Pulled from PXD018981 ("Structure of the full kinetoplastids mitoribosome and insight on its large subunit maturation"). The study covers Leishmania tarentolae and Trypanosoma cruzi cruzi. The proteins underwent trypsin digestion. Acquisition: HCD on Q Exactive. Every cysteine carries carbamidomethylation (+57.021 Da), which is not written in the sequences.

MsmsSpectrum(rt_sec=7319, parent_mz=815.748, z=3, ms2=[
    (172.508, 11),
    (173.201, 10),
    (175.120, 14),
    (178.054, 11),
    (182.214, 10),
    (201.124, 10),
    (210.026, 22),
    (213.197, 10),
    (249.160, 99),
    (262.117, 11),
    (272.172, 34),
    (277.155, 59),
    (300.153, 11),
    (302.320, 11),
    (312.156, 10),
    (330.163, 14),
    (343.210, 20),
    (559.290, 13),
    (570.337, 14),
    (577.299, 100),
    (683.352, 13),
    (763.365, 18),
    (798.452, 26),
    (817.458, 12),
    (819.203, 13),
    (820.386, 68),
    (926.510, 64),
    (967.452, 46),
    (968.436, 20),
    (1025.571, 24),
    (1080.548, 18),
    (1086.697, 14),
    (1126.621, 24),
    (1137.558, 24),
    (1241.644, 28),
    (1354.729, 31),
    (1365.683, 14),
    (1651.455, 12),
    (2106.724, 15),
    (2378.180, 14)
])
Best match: ELHRPALTTSAMGLFGGEPGFEK, probability 90%
Modifications: none; Elemental formula: C109H169N29O33S; Theoretical neutral mass: 2444.2158 Da; Cleavages seen: 6 of 22; Source protein: Pentacotripeptide-repeat region of PRORP domain-containing protein (LtaPh_1616300, A0A640KE88); Protein positions: 64-86; Taxon: Leishmania tarentolae; Observed mass: 2444.222 Da; Order not fixed by the main ion series: E1-M12, G17-E18, P19-K23
Fragment assignments: 262.117 int FGG; 559.290 y5-H2O; 577.299 y5; 683.352 b13 2+; 763.365 y7; 820.386 y8; 967.452 y9; 1080.548 y10; 1137.558 y11; 1365.683 b13
Apparently also in the isolation window: YILDTVQEVNLAPR, 2+, precursor 815.94. Ions: 175.120 y1; 272.172 y2; 277.155 b2; 343.210 y3; 570.337 y5; 798.452 y7; 926.510 y8; 1025.571 y9; 1126.621 y10; 1241.644 y11; 1354.729 y12